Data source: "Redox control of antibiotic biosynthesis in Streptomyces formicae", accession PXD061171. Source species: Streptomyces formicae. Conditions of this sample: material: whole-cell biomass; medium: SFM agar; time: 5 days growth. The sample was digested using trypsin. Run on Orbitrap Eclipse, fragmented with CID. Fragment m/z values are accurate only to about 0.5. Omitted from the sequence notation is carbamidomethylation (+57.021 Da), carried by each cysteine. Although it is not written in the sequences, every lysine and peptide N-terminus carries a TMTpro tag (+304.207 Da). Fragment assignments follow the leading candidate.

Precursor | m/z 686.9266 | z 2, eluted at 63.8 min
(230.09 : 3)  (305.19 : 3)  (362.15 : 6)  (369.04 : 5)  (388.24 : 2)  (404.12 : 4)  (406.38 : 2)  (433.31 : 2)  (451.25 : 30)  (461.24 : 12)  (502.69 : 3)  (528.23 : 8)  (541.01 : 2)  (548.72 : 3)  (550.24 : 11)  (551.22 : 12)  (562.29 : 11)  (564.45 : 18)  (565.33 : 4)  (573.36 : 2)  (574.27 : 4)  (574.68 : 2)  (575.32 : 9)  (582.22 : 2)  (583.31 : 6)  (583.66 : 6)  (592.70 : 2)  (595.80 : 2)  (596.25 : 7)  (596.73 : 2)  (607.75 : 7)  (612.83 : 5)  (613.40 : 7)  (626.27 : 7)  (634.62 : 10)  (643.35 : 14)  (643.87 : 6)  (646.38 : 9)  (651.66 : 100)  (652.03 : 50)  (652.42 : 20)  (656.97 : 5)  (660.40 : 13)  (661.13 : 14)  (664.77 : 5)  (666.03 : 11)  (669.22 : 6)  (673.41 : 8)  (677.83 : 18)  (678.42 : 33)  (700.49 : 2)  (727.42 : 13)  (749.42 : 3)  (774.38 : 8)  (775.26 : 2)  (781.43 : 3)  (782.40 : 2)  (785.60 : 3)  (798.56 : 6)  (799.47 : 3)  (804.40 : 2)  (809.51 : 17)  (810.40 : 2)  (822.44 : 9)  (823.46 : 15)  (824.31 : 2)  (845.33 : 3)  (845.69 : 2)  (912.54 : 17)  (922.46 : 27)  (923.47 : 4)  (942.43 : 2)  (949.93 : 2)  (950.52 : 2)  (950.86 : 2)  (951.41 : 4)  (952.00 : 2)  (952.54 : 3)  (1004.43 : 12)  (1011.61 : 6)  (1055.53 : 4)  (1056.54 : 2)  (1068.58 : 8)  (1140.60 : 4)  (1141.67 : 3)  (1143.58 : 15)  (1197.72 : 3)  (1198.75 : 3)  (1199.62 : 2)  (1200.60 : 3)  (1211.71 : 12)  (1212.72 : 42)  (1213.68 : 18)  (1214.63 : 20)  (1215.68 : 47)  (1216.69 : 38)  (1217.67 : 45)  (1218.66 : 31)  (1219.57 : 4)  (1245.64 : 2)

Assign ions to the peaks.
b1+: 362.15
y1+: 451.25
b2+: 461.24
y2+: 564.45
y2+ isotope: 565.33
b3+: 575.32
b4+: 646.38
precursor-H2O++: 677.83
y3+: 727.42
y4+: 798.56
y4+ isotope: 799.47
b5+: 809.51
b5+ isotope: 810.40
y5+: 912.54
b6+: 922.46
b6+ isotope: 923.47
y6+: 1011.61

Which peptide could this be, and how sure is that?
GVNAYLK (secure, 99%)

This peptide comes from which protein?
Penicillin amidase (KY5_3385c, A0A291QA90), residues 160 to 166.

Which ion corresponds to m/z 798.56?
The ion y4+ gives the peak at m/z 798.56; it corresponds to the last 4 residues (AYLK), charge 1+.